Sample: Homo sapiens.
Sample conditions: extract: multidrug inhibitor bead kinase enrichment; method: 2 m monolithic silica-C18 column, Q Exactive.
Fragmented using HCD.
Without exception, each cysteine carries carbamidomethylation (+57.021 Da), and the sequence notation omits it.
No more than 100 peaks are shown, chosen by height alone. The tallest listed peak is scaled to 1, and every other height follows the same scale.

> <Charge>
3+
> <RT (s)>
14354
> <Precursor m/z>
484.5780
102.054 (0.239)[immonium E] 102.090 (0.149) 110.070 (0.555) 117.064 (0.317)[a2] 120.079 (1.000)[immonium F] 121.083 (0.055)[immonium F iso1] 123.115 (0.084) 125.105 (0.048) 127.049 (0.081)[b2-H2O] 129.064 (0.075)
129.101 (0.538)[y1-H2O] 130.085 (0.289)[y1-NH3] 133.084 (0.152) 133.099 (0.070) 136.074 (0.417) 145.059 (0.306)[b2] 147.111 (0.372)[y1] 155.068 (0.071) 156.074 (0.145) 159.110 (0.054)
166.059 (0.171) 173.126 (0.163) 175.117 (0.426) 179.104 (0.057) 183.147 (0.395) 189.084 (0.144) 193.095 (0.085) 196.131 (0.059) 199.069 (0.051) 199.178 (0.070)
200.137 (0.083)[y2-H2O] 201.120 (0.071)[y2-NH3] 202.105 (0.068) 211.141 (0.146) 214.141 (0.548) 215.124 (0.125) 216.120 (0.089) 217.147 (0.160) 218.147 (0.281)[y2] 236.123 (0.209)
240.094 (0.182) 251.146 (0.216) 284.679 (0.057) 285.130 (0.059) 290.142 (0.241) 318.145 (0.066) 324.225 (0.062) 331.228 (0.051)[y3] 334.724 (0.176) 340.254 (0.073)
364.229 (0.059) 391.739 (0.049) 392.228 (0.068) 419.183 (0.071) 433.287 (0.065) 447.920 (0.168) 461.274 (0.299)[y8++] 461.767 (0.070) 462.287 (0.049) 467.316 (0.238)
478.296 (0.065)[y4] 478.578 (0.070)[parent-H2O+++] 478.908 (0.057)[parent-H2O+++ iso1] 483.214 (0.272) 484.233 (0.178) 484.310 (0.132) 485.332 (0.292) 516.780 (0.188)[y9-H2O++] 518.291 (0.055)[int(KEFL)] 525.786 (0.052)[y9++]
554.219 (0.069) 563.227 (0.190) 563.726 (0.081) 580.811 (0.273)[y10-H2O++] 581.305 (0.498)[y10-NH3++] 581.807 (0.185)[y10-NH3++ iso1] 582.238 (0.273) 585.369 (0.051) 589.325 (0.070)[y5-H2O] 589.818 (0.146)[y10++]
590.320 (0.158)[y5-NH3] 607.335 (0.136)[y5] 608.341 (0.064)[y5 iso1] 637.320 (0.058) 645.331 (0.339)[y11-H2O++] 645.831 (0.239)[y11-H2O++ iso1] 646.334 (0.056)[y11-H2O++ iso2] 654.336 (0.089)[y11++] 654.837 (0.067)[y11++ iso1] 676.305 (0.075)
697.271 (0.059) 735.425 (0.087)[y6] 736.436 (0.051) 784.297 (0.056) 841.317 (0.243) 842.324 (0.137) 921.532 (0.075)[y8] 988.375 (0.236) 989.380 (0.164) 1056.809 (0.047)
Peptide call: GSEQESVKEFLAK
How sure: fairly high
Modified residues: none
Formula: C63H102N16O23
Calculated mass: 1450.7304 Da
Mass error: -12.5 ppm
Intensity explained: 42%
Bonds covered: 10 of 12
Order taken from the database: G1-S2, S6-V7